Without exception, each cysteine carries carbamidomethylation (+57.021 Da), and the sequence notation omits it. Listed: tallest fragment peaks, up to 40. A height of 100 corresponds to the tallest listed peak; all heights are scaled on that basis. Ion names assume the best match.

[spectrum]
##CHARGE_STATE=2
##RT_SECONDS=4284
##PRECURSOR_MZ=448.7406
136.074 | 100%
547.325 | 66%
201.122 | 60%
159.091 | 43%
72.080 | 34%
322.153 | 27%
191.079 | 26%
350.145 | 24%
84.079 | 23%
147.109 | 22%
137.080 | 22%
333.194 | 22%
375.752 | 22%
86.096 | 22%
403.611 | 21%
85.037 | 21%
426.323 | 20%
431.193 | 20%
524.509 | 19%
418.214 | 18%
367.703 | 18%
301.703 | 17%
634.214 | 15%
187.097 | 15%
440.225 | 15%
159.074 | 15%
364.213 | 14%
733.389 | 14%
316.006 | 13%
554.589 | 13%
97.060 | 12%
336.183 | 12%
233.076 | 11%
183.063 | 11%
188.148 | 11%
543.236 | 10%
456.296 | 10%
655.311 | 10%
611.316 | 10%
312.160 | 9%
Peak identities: 547.325 -> y5; 733.389 -> y6; 350.145 -> b2; 322.153 -> a2; 440.225 -> p-NH3^2; 86.096 -> immonium L/I; 136.074 -> immonium Y; 159.091 -> immonium W
Possible peptides: {"YWTSALR": "toss-up, 55%"}

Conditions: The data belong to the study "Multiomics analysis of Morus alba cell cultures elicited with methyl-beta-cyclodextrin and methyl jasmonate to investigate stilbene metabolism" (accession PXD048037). The sample was prepared from Morus alba. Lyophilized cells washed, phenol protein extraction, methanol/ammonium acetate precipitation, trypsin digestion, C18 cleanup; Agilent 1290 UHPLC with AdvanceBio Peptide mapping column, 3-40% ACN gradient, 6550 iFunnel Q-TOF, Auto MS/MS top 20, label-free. Recorded for this sample: material: suspension culture cells; extract: total protein, phenol extraction, tryptic digest. Protease for the digest: trypsin. These are CID spectra acquired on 6550 iFunnel Q-TOF LC/MS.